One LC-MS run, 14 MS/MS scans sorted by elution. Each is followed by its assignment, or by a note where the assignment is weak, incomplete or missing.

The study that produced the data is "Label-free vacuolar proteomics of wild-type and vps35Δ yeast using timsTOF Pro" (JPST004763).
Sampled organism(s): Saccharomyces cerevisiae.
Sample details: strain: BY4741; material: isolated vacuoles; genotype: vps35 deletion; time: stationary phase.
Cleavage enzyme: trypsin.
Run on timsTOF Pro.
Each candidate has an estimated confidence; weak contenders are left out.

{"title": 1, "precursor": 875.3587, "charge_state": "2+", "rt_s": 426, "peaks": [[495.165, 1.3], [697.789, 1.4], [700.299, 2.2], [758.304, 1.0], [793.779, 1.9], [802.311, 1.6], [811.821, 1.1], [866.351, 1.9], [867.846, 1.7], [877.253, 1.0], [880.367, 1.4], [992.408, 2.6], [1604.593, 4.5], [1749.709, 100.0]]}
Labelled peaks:
mz,ion
758.30,y6
793.78,b13-17^2
802.31,b13^2
866.35,p-18^2
992.41,b8
1749.71,p
Possible identities:
1) NEDQRPHDYSDMDK (confidence 60%)
2) other (confidence 40%)

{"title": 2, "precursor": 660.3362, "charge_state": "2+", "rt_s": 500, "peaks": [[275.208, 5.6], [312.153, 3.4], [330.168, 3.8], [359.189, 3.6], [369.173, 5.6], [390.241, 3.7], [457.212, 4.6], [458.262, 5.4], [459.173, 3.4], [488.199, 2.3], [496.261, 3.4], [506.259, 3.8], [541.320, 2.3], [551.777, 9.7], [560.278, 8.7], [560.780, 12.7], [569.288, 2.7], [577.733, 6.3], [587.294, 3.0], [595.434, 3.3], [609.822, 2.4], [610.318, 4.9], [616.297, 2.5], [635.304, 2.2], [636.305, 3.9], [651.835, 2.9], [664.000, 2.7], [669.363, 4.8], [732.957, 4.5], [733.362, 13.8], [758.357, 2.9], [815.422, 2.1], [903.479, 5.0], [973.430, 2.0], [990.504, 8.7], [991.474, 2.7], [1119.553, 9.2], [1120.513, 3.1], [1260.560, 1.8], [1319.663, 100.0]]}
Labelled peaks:
mz,ion
275.21,y2
312.15,b3-18
330.17,b3
390.24,y3
459.17,internal VEDD
488.20,internal EDDK
551.78,y10-17^2
560.28,y10^2
569.29,b6-18
587.29,b6
609.82,y11^2
616.30,y5-18
651.84,p-17^2
733.36,y6
815.42,b8
903.48,y8
990.50,y9
1119.55,y10
1319.66,p
Possible identities:
1) TVESGIVEDDKK (confidence 99%)
Error: -2.9 ppm
Residues whose order the peaks leave open: G5-I6, V7-E8

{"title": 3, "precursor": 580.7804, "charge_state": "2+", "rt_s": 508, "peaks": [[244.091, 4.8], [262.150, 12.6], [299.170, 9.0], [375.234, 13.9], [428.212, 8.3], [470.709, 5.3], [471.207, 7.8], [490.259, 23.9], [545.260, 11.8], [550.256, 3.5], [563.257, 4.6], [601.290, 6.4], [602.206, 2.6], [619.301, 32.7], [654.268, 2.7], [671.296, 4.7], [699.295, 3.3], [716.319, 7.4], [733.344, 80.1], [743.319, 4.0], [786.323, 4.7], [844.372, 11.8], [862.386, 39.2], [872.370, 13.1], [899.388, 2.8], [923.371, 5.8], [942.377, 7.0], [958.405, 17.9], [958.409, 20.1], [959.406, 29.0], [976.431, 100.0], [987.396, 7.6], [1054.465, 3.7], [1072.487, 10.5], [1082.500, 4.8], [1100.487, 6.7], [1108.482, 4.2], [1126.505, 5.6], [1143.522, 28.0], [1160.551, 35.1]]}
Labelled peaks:
mz,ion
244.09,internal NE
262.15,y2
299.17,b3
375.23,y3
428.21,b4
490.26,y4
545.26,y9^2
601.29,y5-18
619.30,y5
654.27,b6-17
671.30,b6
716.32,y6-17
733.34,y6
786.32,b7
844.37,y7-18
862.39,y7
959.41,y8-17
976.43,y8
1072.49,y9-17
1160.55,p
Possible identities:
1) ALNENEDISR (confidence 99%)
Error: -0.6 ppm
Residues whose order the peaks leave open: S9-R10

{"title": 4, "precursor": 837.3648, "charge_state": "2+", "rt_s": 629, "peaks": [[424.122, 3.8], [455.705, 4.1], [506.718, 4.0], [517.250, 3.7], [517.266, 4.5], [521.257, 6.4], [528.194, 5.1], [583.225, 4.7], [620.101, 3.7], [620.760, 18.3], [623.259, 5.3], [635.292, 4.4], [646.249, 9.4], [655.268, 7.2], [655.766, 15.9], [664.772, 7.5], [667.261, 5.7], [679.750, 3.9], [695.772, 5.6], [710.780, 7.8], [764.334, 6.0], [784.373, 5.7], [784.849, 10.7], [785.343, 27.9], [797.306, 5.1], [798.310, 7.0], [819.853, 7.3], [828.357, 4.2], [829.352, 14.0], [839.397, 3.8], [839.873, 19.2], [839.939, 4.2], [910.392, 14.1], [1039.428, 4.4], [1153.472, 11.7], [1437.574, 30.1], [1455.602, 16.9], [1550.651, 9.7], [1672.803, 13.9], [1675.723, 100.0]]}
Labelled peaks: no ion series assigned
Possible identities: unidentified

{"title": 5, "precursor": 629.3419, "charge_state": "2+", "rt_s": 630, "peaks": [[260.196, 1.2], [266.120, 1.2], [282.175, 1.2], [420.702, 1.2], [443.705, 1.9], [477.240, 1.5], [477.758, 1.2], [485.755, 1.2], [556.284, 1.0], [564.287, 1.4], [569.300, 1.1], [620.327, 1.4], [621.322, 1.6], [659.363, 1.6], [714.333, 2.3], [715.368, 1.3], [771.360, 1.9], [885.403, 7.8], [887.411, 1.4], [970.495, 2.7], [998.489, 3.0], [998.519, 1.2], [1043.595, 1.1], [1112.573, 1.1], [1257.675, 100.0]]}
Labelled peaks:
mz,ion
260.20,y2
556.28,b10^2
564.29,y10-17^2
620.33,p-18^2
659.36,y6
714.33,b6
771.36,b7
885.40,b8
970.50,a9
998.49,b9
1257.68,p
Possible identities:
1) LVRDDDGNLIK (confidence 99%)
Error: -2.6 ppm
Residues whose order the peaks leave open: L1-D5

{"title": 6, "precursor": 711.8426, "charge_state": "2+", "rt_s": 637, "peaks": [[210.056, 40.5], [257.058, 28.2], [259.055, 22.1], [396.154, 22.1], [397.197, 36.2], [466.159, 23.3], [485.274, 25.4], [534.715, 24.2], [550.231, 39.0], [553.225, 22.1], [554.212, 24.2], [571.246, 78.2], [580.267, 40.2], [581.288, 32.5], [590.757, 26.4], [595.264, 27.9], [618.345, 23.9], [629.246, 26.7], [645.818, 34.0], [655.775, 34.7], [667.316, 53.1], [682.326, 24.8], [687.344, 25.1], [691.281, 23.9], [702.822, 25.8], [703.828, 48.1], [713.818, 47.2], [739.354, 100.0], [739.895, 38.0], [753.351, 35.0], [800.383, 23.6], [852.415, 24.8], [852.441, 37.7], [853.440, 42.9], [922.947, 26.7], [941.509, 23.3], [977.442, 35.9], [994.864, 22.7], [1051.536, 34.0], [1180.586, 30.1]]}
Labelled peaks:
mz,ion
553.23,b5-18
554.21,b5-17
571.25,b5
581.29,y5
645.82,y12-18^2
739.35,y7
852.44,y8
1051.54,y10
1180.59,y11
Possible identities:
1) NQEQAIASYEAAK (confidence 90%)
Error: -5.6 ppm
Residues whose order the peaks leave open: N1-Q2, Q4-A5, A7-S8, Y9-K13

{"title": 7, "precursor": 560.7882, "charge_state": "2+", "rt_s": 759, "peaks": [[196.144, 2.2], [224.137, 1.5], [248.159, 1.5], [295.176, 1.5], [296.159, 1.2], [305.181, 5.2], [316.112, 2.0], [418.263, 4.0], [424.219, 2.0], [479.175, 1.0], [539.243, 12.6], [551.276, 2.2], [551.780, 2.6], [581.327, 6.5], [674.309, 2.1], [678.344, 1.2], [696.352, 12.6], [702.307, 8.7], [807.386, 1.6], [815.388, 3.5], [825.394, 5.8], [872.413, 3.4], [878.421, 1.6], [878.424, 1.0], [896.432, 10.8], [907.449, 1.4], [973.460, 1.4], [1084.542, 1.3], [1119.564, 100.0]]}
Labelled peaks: no ion series assigned
Possible identities: none found

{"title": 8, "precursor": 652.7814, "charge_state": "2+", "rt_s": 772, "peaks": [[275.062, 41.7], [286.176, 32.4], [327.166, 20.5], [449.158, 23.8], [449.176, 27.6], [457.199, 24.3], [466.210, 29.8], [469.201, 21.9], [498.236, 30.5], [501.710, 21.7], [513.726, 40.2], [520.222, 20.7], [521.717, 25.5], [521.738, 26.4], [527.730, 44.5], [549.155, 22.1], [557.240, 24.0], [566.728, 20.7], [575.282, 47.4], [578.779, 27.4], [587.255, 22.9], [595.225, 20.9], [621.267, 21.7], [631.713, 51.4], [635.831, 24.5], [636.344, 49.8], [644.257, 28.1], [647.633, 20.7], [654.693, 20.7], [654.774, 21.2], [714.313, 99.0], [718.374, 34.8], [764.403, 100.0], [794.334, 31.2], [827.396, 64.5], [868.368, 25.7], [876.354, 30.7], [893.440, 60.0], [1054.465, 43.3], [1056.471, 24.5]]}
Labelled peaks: no ion series assigned
Possible identities: unidentified

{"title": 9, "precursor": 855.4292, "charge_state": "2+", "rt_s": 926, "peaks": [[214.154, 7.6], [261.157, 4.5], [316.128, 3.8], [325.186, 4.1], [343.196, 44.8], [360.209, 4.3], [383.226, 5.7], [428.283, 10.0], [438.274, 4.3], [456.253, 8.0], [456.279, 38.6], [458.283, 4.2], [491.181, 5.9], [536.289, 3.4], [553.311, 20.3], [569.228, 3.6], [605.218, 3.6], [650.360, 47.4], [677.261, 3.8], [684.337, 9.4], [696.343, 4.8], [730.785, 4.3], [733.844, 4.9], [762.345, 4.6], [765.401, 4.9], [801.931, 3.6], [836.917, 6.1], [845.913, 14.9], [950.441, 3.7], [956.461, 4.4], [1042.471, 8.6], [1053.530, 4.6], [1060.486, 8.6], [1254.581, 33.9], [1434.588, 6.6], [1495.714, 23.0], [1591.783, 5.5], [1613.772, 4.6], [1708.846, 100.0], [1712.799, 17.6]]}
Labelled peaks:
mz,ion
325.19,b3-18
343.20,b3
428.28,a4
438.27,b4-18
456.25,y4
456.28,b4
536.29,y5-17
553.31,y5
605.22,internal PDDYN
650.36,y6
684.34,y12^2
1042.47,b9-18
1060.49,b9
1254.58,b11
1495.71,y13
1591.78,y14-17
Possible identities:
1) TLQLPDDYNPPPPSR (confidence 90%)
Error: +1.1 ppm
Residues whose order the peaks leave open: T1-L2, P5-N9, P12-R15

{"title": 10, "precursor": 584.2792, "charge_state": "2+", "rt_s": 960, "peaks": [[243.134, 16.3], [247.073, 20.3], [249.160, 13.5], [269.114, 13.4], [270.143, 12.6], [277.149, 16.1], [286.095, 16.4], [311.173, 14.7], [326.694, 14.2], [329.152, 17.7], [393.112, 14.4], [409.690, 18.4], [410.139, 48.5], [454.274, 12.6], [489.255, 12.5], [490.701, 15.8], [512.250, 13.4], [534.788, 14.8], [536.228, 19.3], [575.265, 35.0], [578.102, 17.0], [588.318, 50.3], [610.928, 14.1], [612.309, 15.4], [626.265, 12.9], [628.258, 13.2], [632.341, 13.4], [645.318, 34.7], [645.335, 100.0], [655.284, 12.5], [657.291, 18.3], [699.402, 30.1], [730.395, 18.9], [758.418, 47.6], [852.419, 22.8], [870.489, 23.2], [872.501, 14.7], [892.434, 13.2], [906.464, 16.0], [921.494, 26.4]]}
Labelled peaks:
mz,ion
247.07,b2
410.14,b3
575.27,p-18^2
588.32,y5
645.34,y6
758.42,y7
921.49,y8
Possible identities:
1) MDYLGPMVNK (confidence 90%)
Error: -2.2 ppm
Residues whose order the peaks leave open: M1-D2, P6-K10

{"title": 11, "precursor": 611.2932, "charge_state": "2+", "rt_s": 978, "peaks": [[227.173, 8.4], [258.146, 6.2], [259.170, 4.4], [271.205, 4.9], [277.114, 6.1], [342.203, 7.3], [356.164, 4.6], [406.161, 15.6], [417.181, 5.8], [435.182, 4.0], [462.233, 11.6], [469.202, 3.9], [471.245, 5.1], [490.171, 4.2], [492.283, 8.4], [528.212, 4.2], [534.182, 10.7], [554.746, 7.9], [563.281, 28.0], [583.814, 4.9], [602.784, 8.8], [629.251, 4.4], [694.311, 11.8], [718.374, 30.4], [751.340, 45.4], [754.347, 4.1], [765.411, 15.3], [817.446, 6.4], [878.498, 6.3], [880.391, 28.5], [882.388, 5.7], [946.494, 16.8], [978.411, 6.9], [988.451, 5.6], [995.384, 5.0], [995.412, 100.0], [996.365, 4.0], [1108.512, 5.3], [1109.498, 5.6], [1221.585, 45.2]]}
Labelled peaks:
mz,ion
227.17,b2
258.15,y2-18
342.20,b3
462.23,y3
471.25,b4
554.75,y9^2
563.28,y4
602.78,p-17^2
694.31,y5
751.34,y6
880.39,y7
995.41,y8
1108.51,y9
1221.59,p
Possible identities:
1) LLDEGMTWEK (confidence 99%)
Error: -2.4 ppm
Residues whose order the peaks leave open: W8-K10

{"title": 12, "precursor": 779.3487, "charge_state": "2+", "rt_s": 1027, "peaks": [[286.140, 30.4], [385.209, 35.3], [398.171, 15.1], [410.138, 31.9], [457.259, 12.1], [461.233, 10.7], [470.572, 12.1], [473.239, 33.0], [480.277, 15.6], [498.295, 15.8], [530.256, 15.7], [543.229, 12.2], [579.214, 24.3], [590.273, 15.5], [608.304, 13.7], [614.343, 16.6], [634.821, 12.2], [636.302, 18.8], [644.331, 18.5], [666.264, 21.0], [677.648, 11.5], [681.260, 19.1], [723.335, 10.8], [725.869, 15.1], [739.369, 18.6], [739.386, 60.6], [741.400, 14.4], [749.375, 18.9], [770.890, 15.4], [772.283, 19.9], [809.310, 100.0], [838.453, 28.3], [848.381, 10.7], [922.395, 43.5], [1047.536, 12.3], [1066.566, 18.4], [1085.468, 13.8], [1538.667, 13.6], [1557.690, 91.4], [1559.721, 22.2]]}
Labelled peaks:
mz,ion
410.14,internal MDY
473.24,b4
543.23,y8^2
579.21,y4
608.30,a5
636.30,b5
666.26,y10^2
809.31,y6
922.40,y7
1085.47,y8
1557.69,p
Possible identities:
1) IIMDYIETEC[+57.0215]DR (confidence 90%)
Error: -1.4 ppm
Residues whose order the peaks leave open: M3-D4, E7-T8, E9-R12

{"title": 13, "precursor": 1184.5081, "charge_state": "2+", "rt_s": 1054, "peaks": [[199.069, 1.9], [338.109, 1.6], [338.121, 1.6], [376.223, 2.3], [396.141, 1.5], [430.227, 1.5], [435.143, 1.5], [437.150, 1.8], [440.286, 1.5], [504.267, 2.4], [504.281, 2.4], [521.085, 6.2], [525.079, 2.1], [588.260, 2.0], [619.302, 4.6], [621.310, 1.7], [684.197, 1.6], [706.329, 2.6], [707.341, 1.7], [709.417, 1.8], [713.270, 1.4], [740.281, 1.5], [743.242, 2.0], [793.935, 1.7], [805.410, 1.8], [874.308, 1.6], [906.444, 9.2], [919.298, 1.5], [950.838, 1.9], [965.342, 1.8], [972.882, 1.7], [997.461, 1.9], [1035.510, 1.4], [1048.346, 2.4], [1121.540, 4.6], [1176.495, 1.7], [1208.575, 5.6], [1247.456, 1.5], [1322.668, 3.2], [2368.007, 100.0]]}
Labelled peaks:
mz,ion
376.22,y3
504.28,y4
619.30,y5
706.33,y6
906.44,y8
1121.54,y10
1208.58,y11
1247.46,b10
2368.01,p
Possible identities:
1) SC[+57.0215]EFC[+57.0215]SFELSSQSLSDQTQK (confidence 90%)
Error: +0.9 ppm
Residues whose order the peaks leave open: S1-L9, S11-Q12, S13-L14, T18-K20

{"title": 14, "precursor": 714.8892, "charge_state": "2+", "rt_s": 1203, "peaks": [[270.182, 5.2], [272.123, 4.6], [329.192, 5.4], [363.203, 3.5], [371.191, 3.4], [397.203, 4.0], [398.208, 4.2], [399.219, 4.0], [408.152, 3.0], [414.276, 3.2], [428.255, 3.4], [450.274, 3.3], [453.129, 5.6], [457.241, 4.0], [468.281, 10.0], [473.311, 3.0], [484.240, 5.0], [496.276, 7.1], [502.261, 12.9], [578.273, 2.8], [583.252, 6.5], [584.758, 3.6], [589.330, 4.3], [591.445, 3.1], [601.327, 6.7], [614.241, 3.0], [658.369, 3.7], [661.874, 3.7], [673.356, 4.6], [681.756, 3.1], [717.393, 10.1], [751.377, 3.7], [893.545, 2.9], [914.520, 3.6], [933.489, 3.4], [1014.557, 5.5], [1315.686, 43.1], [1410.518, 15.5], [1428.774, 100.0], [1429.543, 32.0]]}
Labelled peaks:
mz,ion
397.20,b4
468.28,a5
473.31,y4
496.28,b5
1014.56,y9-18
1315.69,y12
1428.77,p
Possible identities:
1) LPADVTVEMVLNK (confidence 90%)
Error: -3.9 ppm
Residues whose order the peaks leave open: P2-D4, T6-M9, V10-K13